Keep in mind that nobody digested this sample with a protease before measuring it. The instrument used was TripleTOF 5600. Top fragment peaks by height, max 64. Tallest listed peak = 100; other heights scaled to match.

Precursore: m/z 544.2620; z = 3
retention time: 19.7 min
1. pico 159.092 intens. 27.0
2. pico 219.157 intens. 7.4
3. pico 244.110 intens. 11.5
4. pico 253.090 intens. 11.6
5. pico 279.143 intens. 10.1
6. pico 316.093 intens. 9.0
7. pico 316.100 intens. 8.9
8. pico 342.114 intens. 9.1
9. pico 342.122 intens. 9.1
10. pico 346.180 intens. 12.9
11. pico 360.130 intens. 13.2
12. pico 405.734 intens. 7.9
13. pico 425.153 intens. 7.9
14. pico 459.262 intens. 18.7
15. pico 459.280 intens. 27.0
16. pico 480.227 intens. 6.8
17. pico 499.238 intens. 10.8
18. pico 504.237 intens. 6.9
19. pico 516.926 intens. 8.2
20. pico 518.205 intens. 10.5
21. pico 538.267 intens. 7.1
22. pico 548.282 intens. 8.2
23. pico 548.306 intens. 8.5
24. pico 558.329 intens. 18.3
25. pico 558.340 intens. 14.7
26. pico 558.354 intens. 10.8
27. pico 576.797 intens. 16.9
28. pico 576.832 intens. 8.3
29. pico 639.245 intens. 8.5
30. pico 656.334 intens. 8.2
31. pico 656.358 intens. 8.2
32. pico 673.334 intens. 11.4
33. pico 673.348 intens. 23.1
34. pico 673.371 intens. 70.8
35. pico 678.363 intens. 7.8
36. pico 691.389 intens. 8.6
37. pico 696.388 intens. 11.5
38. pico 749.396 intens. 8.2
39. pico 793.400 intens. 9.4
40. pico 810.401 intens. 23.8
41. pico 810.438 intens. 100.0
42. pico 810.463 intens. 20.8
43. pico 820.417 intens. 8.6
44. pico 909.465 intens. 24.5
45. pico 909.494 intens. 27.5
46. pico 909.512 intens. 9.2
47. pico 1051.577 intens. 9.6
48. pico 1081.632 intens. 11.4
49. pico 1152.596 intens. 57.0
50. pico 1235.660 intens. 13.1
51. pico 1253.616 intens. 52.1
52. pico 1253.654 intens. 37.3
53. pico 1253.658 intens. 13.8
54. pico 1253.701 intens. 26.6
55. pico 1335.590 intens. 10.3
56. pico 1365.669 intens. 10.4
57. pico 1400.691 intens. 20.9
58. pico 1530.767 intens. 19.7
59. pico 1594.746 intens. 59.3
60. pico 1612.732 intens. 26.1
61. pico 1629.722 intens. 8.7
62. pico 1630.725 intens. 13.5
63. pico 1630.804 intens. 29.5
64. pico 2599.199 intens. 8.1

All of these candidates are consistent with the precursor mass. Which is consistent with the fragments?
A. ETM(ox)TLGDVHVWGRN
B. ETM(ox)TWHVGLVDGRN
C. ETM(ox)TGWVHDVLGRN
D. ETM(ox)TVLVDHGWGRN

C; ETM(ox)TGWVHDVLGRN. Matching the b and y ions to the spectrum gives 5 for A, 6 for B, 11 for C and 5 for D.

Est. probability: 99%
What each peak is: imm(W) at 159.092 | internal-GW at 244.110 | internal-HD at 253.090 | y3 at 346.180 | b3-H2O at 360.130 | y4 at 459.262 | b5-H2O at 518.205 | p-H2O+++ at 538.267 | y9++ at 548.282 | y5 at 558.340 | y10++ at 576.797 | y6-NH3 at 656.334 | y6 at 673.371 | y7-NH3 at 793.400 | y7 at 810.438 | y8 at 909.494 | y10 at 1152.596 | y11-H2O at 1235.660 | y11 at 1253.654 | y12 at 1400.691